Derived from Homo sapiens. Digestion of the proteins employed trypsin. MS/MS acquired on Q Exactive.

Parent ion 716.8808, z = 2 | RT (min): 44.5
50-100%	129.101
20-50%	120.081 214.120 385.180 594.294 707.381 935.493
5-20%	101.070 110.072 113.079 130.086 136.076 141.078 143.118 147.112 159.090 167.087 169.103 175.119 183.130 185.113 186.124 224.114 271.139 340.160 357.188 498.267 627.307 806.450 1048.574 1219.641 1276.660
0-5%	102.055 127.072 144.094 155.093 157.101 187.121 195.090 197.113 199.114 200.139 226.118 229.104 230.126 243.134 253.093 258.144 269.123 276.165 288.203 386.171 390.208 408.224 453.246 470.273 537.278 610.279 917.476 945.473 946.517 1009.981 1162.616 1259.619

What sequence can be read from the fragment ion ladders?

The precursor has m/z 716.8808 and charge 2+, which gives a neutral mass of 1431.747 Da.

Stepping through the y ions from the C-terminus, beginning from water plus a proton (19.018):
y1 175.119: +156.101 = R
y2 276.165: +101.046 = T
y3 390.208: +114.043 = N
y4 537.278: +147.070 = F
y5 594.294: +57.016 = G
y6 707.381: +113.087 = L/I
y7 806.450: +99.069 = V
y8 935.493: +129.043 = E
y9 1048.574: +113.081 = L/I
y10 1162.616: +114.042 = N
y11 1219.641: +57.025 = G
y12 1276.660: +57.019 = G
From the last y ion to the intact peptide (MH+): 156.09 = V with the terminal +57.02

From a start of one proton (1.007), the b ions read from the N-terminal end:
b2 214.120: +213.113 = a mass that would fit G + R, or N + V
b3 271.139: +57.019 = G
b4 385.180: +114.041 = N
b5 498.267: +113.087 = L/I
b6 627.307: +129.040 = E

It matches (cam)-VGGNIEVLGFNTR, which is 1431.747 Da by calculation. The ladders do not distinguish L from I.

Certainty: 90%
Fragment matches: [(102.055, "imm E"), (120.081, "imm F"), (129.101, "a1"), (175.119, "y1"), (186.124, "a2"), (214.120, "b2"), (243.134, "IE internal"), (271.139, "b3"), (276.165, "y2"), (357.188, "a4"), (385.180, "b4"), (390.208, "y3"), (470.273, "a5"), (498.267, "b5"), (537.278, "y4"), (594.294, "y5"), (610.279, "b6-NH3"), (627.307, "b6"), (707.381, "y6"), (806.450, "y7"), (917.476, "y8-H2O"), (935.493, "y8"), (1048.574, "y9"), (1162.616, "y10"), (1219.641, "y11"), (1276.660, "y12")]